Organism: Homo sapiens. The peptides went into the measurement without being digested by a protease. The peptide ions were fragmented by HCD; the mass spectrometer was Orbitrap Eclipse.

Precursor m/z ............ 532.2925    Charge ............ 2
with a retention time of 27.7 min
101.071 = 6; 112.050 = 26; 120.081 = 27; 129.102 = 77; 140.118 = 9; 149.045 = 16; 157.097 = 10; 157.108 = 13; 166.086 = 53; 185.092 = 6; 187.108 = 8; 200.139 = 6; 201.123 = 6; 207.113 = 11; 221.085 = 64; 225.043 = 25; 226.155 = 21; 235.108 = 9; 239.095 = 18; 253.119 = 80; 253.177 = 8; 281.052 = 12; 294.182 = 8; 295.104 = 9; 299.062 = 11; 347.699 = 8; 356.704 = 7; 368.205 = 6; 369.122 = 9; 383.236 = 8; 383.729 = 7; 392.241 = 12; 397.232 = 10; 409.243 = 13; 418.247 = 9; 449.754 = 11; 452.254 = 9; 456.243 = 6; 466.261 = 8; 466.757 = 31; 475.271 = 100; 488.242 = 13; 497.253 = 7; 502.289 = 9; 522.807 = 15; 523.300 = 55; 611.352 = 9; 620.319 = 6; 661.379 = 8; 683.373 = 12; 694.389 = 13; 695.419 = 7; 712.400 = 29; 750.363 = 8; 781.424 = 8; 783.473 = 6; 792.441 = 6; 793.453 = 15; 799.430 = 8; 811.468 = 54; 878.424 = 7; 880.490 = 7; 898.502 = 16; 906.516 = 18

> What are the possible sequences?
{"KPKGEATVSF": 0.99}

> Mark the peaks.
253.119 -> y2 | 811.468 -> b8 | 166.086 -> y1 | 712.400 -> b7 | 120.081 -> imm F | 226.155 -> b2 | 898.502 -> b9 | 793.453 -> b8-H2O | 694.389 -> b7-H2O | 449.754 -> b9++ | 397.232 -> b8-H2O++ | 235.108 -> y2-H2O | 611.352 -> b6 | 347.699 -> b7-H2O++ | 356.704 -> b7++ | 880.490 -> b9-H2O | 783.473 -> a8

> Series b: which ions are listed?
b2, b6, b7, b8 and b9.

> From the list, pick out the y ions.
y1 and y2.